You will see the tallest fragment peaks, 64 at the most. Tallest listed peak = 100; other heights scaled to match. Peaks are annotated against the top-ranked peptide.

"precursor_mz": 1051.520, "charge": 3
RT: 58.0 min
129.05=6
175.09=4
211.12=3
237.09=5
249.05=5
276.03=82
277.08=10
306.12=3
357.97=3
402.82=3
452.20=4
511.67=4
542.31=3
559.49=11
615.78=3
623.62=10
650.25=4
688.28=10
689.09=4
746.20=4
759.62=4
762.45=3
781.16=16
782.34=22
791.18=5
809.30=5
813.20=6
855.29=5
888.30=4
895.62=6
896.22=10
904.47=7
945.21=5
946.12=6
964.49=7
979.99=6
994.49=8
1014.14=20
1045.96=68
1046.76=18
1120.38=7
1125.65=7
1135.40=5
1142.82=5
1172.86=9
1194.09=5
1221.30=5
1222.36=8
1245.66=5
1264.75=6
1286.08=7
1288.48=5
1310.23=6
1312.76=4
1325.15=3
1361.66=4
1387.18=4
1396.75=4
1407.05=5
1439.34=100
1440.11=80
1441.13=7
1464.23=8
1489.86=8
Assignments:
mz,ion
175.09,y1
276.03,y2
904.47,y8
623.62,y11²⁺
688.28,y12²⁺
781.16,y14²⁺
896.22,y16²⁺
1172.86,y21²⁺
782.34,y21³⁺
1014.14,y27³⁺
211.12,b2
452.20,b4
809.30,b7
1361.66,b12
1439.34,b26²⁺
1489.86,b27²⁺
306.12,b3-H2O
559.49,y10²⁺ or b10-H2O²⁺
1045.96,parent-H2O³⁺
Call: LPLQLEDAVRPETEGEEEGRATVNQDTR
Probability correct: 0.99
PTMs: none | Intensity explained: 55% | Backbone bonds with an ion: 11 of 27 | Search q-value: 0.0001 | Precursor neutral mass: 3151.538 Da | Order not shown by the fragments: L3-Q4, L5-D7, A8-E12, T13-E14, G15-E16, E18-R20, A21-D26

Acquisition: Sample from Xenopus laevis. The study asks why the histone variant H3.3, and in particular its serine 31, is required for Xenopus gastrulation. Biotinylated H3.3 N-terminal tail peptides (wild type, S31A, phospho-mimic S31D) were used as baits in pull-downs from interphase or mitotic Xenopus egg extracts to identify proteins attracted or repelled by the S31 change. Streptavidin beads carrying biotinylated H3.3 tail peptides incubated with interphase or mitotic egg extracts, washed, on-bead trypsin/LysC digestion, C18 StageTip desalting; RSLCnano nanoLC coupled to an Orbitrap Fusion Tribrid; Sequest HF search (Proteome Discoverer). Conditions of this sample: material: egg extract; extract: biotinylated H3.3 N-terminal tail peptide pull-down, streptavidin beads. Digested with trypsin. Fragmentation was carried out by HCD. Fragment tolerance: 0.5 m/z.